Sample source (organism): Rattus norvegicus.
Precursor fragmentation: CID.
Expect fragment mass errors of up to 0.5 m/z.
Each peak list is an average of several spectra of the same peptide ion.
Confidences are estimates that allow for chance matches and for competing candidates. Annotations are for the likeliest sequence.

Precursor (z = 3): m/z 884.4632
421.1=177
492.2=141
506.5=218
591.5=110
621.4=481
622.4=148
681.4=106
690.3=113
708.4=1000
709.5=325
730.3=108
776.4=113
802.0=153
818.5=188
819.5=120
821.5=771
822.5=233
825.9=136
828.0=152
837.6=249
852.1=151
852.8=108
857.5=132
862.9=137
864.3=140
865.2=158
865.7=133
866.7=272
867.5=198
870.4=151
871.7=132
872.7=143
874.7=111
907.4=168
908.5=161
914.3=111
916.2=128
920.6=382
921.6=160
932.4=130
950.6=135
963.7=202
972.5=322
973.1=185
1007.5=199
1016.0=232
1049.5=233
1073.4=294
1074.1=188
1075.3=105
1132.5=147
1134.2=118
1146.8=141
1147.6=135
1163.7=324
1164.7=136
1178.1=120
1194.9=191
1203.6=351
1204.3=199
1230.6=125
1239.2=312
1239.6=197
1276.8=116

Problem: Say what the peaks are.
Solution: y4 = 506.5 | y5 = 621.4 | y6 = 708.4 | y7 = 821.5 | y8 = 920.6 | y9 = 1049.5 | y10 = 1163.7 | y11 = 1276.8 | y15²⁺ = 864.3 | y22²⁺ = 1204.3 | b15²⁺ = 802.0 | b16²⁺ = 866.7 | b17²⁺ = 916.2 | b18²⁺ = 972.5 | b19²⁺ = 1016.0 | b22²⁺ = 1203.6 | b23²⁺ = 1239.2 | b16-H2O²⁺ = 857.5 | b18-H2O²⁺ = 963.7 | y5+i = 622.4 | y6+i = 709.5 | y7+i = 822.5 | y8+i = 921.6 | y10+i = 1164.7

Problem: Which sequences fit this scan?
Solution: MLKPAEAALYTDALNEVISDFIAR
How sure: 99%

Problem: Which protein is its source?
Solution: Sterol 26-hydroxylase, mitochondrial (Cyp27a1, P17178), residues 167 to 190.

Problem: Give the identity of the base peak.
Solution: m/z 708.4: y6, the last 6 residues (SDFIAR), charge 1+.

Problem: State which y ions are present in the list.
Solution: y4, y5, y6, y7, y8, y9, y10, y11, y15 and y22.

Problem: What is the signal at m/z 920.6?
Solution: The peak at m/z 920.6 belongs to y8, i.e. the last 8 residues (VISDFIAR), charge 1+.